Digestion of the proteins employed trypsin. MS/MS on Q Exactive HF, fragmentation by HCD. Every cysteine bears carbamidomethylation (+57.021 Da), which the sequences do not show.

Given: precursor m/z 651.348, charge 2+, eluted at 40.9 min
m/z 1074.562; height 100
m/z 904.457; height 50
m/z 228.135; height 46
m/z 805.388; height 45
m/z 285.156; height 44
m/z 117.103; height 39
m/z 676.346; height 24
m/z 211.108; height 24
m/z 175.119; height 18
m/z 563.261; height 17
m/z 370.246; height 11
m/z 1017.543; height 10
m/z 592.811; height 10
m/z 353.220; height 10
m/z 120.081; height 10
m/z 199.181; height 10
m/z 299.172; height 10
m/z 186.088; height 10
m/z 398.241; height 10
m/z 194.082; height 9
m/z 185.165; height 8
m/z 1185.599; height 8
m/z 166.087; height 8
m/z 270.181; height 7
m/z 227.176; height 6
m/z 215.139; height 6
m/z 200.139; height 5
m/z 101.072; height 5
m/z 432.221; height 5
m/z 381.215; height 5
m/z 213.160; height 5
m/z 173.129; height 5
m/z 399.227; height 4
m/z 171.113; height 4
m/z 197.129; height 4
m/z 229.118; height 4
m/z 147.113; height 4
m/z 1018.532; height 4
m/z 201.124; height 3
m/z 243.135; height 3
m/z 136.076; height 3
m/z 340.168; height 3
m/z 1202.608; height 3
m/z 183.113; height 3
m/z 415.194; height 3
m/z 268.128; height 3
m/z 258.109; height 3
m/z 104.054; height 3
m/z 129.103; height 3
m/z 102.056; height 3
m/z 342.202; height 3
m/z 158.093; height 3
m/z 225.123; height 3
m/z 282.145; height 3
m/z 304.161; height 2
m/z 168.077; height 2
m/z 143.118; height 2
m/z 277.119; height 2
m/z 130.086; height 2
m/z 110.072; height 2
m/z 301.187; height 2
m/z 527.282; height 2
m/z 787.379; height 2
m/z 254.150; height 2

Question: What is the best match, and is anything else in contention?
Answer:
#1 VQGLVEIMQER, probability 0.99

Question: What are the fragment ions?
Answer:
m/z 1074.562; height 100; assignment y9
m/z 904.457; height 50; assignment y7
m/z 228.135; height 46; assignment b2
m/z 805.388; height 45; assignment y6
m/z 285.156; height 44; assignment b3
m/z 117.103; height 39; assignment ?
m/z 676.346; height 24; assignment y5
m/z 211.108; height 24; assignment b2-17
m/z 175.119; height 18; assignment y1
m/z 563.261; height 17; assignment y4
m/z 370.246; height 11; assignment a4
m/z 1017.543; height 10; assignment y8
m/z 592.811; height 10; assignment y10-18^2+
m/z 353.220; height 10; assignment ?
m/z 120.081; height 10; assignment ?
m/z 199.181; height 10; assignment ?
m/z 299.172; height 10; assignment QGL internal
m/z 186.088; height 10; assignment QG internal
m/z 398.241; height 10; assignment b4
m/z 194.082; height 9; assignment ?
m/z 185.165; height 8; assignment LV-28 internal
m/z 1185.599; height 8; assignment y10-17
m/z 166.087; height 8; assignment ?
m/z 270.181; height 7; assignment GLV internal
m/z 227.176; height 6; assignment ?
m/z 215.139; height 6; assignment EI-28 internal
m/z 200.139; height 5; assignment a2
m/z 101.072; height 5; assignment imm(Q)
m/z 432.221; height 5; assignment y3
m/z 381.215; height 5; assignment b4-17
m/z 213.160; height 5; assignment LV internal
m/z 173.129; height 5; assignment ?
m/z 399.227; height 4; assignment GLVE internal
m/z 171.113; height 4; assignment GL internal
m/z 197.129; height 4; assignment ?
m/z 229.118; height 4; assignment VE internal
m/z 147.113; height 4; assignment ?
m/z 1018.532; height 4; assignment ?
m/z 201.124; height 3; assignment VE-28 internal
m/z 243.135; height 3; assignment EI internal
m/z 136.076; height 3; assignment ?
m/z 340.168; height 3; assignment ?
m/z 1202.608; height 3; assignment ?
m/z 183.113; height 3; assignment ?
m/z 415.194; height 3; assignment y3-17
m/z 268.128; height 3; assignment b3-17
m/z 258.109; height 3; assignment QE internal
m/z 104.054; height 3; assignment imm(M)
m/z 129.103; height 3; assignment ?
m/z 102.056; height 3; assignment imm(E)
m/z 342.202; height 3; assignment LVE internal
m/z 158.093; height 3; assignment y1-17
m/z 225.123; height 3; assignment EI-18 internal
m/z 282.145; height 3; assignment ?
m/z 304.161; height 2; assignment y2
m/z 168.077; height 2; assignment ?
m/z 143.118; height 2; assignment GL-28 internal
m/z 277.119; height 2; assignment ?
m/z 130.086; height 2; assignment ?
m/z 110.072; height 2; assignment ?
m/z 301.187; height 2; assignment ?
m/z 527.282; height 2; assignment ?
m/z 787.379; height 2; assignment y6-18
m/z 254.150; height 2; assignment ?

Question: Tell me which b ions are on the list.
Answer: b2, b3 and b4.

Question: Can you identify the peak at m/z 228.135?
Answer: The peak at m/z 228.135 is b2: the first 2 residues (VQ), charge 1+.

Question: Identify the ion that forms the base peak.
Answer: That peak, m/z 1074.562, is y9: the last 9 residues (GLVEIMQER), charge 1+.